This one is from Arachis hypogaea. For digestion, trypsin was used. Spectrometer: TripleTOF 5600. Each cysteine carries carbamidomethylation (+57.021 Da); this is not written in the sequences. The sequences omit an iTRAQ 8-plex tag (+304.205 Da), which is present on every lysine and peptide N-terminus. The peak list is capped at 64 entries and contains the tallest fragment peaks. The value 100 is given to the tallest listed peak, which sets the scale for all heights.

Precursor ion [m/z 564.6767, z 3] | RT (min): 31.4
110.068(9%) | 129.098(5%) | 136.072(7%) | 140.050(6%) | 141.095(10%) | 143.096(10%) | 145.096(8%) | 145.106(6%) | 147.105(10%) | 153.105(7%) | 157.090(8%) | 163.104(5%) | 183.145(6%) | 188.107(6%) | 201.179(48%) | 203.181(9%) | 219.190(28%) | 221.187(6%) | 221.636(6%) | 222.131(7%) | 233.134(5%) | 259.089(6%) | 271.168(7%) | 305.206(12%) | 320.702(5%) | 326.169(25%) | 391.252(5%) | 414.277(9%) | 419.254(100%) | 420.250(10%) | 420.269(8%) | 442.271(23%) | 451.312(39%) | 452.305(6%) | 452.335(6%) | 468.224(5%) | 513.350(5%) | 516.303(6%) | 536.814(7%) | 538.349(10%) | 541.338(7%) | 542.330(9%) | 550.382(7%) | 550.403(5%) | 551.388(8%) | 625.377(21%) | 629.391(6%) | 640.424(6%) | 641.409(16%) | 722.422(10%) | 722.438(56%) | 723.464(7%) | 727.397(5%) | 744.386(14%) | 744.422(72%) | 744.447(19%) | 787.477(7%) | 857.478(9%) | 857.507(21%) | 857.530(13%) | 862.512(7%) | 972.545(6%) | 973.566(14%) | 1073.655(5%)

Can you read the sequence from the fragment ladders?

Precursor m/z 564.6767, charge 3+, neutral mass 1691.008 Da.

y series, reading in from the C-terminus, initial value water plus a proton (19.018):
y1 451.312: +432.294 = K(+304.21)
y2 538.349: +87.037 = S
y3 625.377: +87.028 = S
y4 722.438: +97.061 = P
The last y ion falls 969.58 short of MH+, which corresponds to a gap (residues unknown)

b series | from N-terminus | start H+ (1.007):
b1 419.254: +418.247 = N with the terminal +304.21
b2 516.303: +97.049 = P
b3 629.391: +113.088 = L/I
b4 744.422: +115.031 = D
b5 857.507: +113.085 = L/I

b 857.507 plus y 722.438 differs from the neutral mass plus two protons by 113.08 = L/I

The assignment is NPLDLLPSSK, and calculation gives its mass as 1691.008 Da. Telling L from I takes more than these masses.

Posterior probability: 99%
Fragment matches: int(PLD) 326.169; b1 419.254; y1 451.312; b2 516.303; y2 538.349; y3 625.377; b3 629.391; y4 722.438; b4-NH3 727.397; b4 744.422; b5 857.507